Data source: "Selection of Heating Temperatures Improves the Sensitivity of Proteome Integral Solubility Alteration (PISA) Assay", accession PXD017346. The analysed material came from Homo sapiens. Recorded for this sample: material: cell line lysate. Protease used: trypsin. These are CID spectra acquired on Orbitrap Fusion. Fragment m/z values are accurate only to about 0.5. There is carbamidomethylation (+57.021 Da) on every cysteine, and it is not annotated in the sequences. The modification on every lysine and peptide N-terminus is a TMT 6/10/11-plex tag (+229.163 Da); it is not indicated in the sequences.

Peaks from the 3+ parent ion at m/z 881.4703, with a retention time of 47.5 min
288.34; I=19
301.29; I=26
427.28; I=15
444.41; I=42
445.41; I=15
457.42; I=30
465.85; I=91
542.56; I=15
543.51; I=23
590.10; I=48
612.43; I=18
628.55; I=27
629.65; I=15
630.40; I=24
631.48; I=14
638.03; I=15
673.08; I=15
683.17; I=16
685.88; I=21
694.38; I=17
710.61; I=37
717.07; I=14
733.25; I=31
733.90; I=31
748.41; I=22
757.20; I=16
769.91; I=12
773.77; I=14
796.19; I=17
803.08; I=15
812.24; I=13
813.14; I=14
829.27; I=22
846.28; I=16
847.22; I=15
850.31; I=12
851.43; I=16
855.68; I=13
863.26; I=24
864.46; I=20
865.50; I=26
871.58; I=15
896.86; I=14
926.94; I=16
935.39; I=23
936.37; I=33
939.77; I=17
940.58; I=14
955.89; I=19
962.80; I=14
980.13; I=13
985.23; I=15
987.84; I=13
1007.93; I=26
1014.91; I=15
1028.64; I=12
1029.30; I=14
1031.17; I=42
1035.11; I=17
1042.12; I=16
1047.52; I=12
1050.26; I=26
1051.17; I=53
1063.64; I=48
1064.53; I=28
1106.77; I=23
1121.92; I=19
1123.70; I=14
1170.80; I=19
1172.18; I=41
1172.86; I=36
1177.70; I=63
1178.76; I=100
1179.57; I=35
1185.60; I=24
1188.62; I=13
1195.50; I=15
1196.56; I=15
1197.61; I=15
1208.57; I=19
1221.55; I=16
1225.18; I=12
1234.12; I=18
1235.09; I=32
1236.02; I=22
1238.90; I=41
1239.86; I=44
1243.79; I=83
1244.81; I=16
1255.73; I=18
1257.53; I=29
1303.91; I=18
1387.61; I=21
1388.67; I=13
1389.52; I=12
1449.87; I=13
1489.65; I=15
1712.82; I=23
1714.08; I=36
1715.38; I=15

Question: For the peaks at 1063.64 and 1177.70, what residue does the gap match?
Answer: They sit 114.06 apart, and that matches asparagine (N) (residue mass 114.04).

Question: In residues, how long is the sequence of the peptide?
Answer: 21 residues in total.

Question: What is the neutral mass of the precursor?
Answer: Computed: 2641.389 Da. Method: (m/z − 1.00728) × 3.

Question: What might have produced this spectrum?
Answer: ALESSFAQNPLPLDEELDRLR
P(correct): 0.99

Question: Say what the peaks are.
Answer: y2 288.34, y3 444.41, y7 2+ 465.85, y10 1255.73, y10 2+ 628.55, y11 3+ 457.42, y12 2+ 733.25, b1 301.29, b3 543.51, b4 630.40, b7 935.39, b8 1063.64, b9 1177.70, b10 2+ 638.03, b11 2+ 694.38, b14 1712.82, b20 2+ 1235.09, y8-NH3 1028.64, b4-H2O 612.43, y3 M+1 445.41, b8 M+1 1064.53